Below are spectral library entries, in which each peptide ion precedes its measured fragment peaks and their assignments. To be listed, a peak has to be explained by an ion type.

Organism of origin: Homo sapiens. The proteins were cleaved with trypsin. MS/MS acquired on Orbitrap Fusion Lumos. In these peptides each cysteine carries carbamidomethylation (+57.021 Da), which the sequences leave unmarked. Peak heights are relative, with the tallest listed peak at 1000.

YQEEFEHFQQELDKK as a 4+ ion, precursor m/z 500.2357
pic 789.388 / 169 [y(12)++]; pic 780.383 / 255 [y(12)-H2O++]; pic 760.422 / 209 [y(6)+]; pic 743.393 / 172 [y(6)-NH3+]; pic 725.369 / 305 [y(11)++ isotope]; pic 724.863 / 295 [y(11)++]; pic 632.357 / 378 [y(5)+]; pic 586.809 / 257 [y(9)++]; pic 578.295 / 168 [y(9)-NH3++]; pic 509.271 / 164 [y(8)-H2O++]
pic 503.320 / 513 [y(4)+]; pic 390.236 / 340 [y(3)+]; pic 292.130 / 566 [b(2)+]; pic 275.208 / 1000 [y(2)+]; pic 275.103 / 232 [b(2)-NH3+]
Posterior probability: 99%

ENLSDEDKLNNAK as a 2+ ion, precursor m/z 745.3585
pic 1246.631 / 247 [y(11)+]; pic 1133.541 / 932 [y(10)+]; pic 1116.513 / 143 [y(10)-NH3+]; pic 1046.511 / 563 [y(9)+]; pic 931.480 / 318 [y(8)+]; pic 802.437 / 273 [y(7)+]; pic 736.355 / 794 [p-H2O++]; pic 687.419 / 220 [y(6)+]; pic 624.319 / 174 [y(11)++ isotope]; pic 623.813 / 147 [y(11)++]
pic 567.278 / 159 [y(10)++]; pic 559.320 / 330 [y(5)+]; pic 446.233 / 334 [y(4)+]; pic 426.197 / 248 [b(4)-H2O+]; pic 357.175 / 176 [b(3)+]; pic 339.166 / 254 [b(3)-H2O+]; pic 332.192 / 204 [y(3)+]; pic 244.093 / 1000 [b(2)+]; pic 226.082 / 396 [b(2)-H2O+]; pic 218.150 / 106 [y(2)+]
pic 200.139 / 140 [y(2)-H2O+]; pic 147.112 / 289 [y(1)+]; pic 130.086 / 113 [y(1)-NH3+]; pic 129.102 / 291 [y(1)-H2O+]
Posterior probability: 99%

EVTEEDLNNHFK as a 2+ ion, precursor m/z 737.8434
pic 1246.566 / 462 [y(10)+]; pic 1229.540 / 152 [y(10)-NH3+]; pic 1145.522 / 254 [y(9)+]; pic 1128.499 / 91 [y(9)-NH3+]; pic 1127.506 / 70 [y(9)-H2O+]; pic 1016.480 / 382 [y(8)+]; pic 999.452 / 183 [y(8)-NH3+]; pic 998.466 / 95 [y(8)-H2O+]; pic 887.437 / 376 [y(7)+]; pic 772.409 / 229 [y(6)+]
pic 755.380 / 55 [y(6)-NH3+]; pic 728.835 / 95 [p-H2O++]; pic 659.325 / 194 [y(5)+]; pic 642.299 / 89 [y(5)-NH3+]; pic 623.789 / 171 [y(10)++]; pic 545.285 / 108 [y(4)+]; pic 475.165 / 99 [TEED internal]; pic 441.198 / 82 [b(4)-H2O+]; pic 431.239 / 153 [y(3)+]; pic 378.197 / 108 [y(6)-NH3++]
pic 360.142 / 72 [TEE internal]; pic 330.167 / 61 [b(3)+]; pic 312.156 / 236 [b(3)-H2O+]; pic 294.181 / 120 [y(2)+]; pic 259.092 / 62 [EE internal]; pic 241.081 / 49 [EE-H2O internal]; pic 231.097 / 314 [TE internal]; pic 229.118 / 190 [b(2)+]; pic 213.087 / 90 [TE-H2O internal]; pic 211.107 / 140 [b(2)-H2O+]
pic 203.102 / 201 [TE-CO internal]; pic 201.123 / 1000 [a(2)+]; pic 147.112 / 116 [y(1)+]; pic 129.102 / 64 [y(1)-H2O+]
Posterior probability: 99%

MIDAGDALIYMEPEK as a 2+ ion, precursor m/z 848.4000
pic 1451.654 / 378 [y(13)+]; pic 1265.600 / 236 [y(11)+]; pic 1022.538 / 198 [y(8)+]; pic 909.449 / 237 [y(7)+]; pic 796.355 / 439 [y(6)+]; pic 633.286 / 258 [y(5)+]; pic 484.238 / 178 [y(4)-H2O+]; pic 373.208 / 414 [y(3)+]; pic 360.159 / 307 [b(3)+]; pic 217.136 / 1000 [a(2)+]
pic 147.112 / 145 [y(1)+]
Posterior probability: 99%